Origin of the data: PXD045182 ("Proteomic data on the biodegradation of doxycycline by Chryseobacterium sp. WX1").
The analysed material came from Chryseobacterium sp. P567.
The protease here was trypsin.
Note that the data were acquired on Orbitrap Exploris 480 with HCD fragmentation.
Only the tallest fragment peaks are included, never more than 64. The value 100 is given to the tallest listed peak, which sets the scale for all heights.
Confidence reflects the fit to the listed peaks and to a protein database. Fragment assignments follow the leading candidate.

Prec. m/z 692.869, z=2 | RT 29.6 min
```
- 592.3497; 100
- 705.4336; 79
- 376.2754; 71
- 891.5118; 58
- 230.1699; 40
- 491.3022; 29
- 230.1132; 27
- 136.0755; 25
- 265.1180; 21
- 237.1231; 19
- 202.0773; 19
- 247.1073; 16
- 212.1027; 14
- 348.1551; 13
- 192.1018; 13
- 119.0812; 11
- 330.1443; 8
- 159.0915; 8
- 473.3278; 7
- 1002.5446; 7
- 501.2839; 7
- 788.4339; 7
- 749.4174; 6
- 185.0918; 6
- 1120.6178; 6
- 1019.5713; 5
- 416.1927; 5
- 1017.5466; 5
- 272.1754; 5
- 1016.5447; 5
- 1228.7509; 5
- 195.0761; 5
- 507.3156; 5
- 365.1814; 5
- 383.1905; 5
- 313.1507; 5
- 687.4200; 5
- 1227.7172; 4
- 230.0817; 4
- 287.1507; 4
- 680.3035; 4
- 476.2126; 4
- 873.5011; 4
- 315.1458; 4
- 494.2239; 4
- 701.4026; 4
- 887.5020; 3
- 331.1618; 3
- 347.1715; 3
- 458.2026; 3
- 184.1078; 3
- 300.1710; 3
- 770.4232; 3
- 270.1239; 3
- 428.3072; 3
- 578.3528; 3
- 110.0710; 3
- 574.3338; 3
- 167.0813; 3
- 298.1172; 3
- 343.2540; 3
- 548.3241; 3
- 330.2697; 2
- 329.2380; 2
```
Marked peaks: y1 +K[TMT6plex] at 376.28 | y2 +D at 491.30 | y3 +T at 592.35 | y4 +L at 705.43 | y5 +W at 891.51 | y6 +Q at 1019.57 | y7 +T at 1120.62 | b2 +YT at 265.12 | b4 +TQ at 494.22 | b5 +W at 680.30 | y3-H2O at 574.33 | y4-H2O at 687.42 | y5-H2O at 873.50 | y6-NH3 at 1002.54 | y6-H2O 2+ at 501.28 | b2-H2O at 247.11 | b3-H2O at 348.16 | b4-H2O at 476.21 | a2 at 237.12 | internal-TQ-H2O at 212.10 | internal-TQ at 230.11 | internal-WL-CO at 272.18 | internal-QW-CO at 287.15 | internal-WL at 300.17 | internal-TTQ-H2O at 313.15 | internal-QW at 315.15 | internal-TTQ at 331.16 | internal-TQW at 416.19 | immonium Y at 136.08 | immonium W at 159.09 | intact tag at 230.17
Candidate sequences:
1. YTTQWLTDK[TMT6plex] - 99%
Modifications: a TMT 6/10/11-plex tag on K9; Matched intensity: 78%; Backbone bonds with an ion: 7 of 8; Protein match: GNAT family N-acetyltransferase (EU348_11220, A0A411DN58); Neutral mass: 1383.723 Da; Order not shown by the fragments: Y1-T2